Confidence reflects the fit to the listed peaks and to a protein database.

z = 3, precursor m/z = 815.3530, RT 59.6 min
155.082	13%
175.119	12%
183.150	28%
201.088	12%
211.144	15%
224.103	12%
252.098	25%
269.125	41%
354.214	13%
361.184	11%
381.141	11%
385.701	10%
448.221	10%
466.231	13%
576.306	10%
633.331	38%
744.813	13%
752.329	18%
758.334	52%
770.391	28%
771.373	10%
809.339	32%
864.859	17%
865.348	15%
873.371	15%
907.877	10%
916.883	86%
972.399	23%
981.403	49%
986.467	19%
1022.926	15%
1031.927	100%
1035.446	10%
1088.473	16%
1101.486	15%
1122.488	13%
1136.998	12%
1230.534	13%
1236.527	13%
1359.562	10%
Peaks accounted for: y18++ 1031.93 | y16++ 916.88 | y20+++ 758.33 | y17++ 981.40 | b3 269.13 | y6 633.33 | y14++ 809.34 | internal-PL-CO 183.15 | y7 770.39 | b3-NH3 252.10 | y17-H2O++ 972.40 | y9 986.47 | y15-NH3++ 864.86 | y19++ 1088.47 | y18-H2O++ 1022.93 | y10 1101.49 | y15++ 873.37 | internal-PL 211.14 | b5-NH3 466.23 | internal-GP 155.08 | y11 1230.53 | y13++ 744.81 | y20++ 1137.00 | y1 175.12 | y7++ 385.70 | y5 576.31 | y16-H2O++ 907.88 | y12 1359.56
Candidate: NGPLTESQEEEEDSEHGSNLSR
ID confidence: high
PTMs: none
Monoisotopic mass: 2443.0371 Da
Explained intensity: 83%
Protein match: Serine/threonine-protein kinase TAO3 (TAOK3, Q9I9E0)
Precursor neutral mass: 2443.037 Da
Order not fixed by the main ion series: N1-G2, S14-E15, S18-S21

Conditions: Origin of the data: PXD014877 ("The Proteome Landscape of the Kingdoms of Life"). The enzyme used for digestion was trypsin. The fragmentation method was HCD, and the measurements were made on Q Exactive.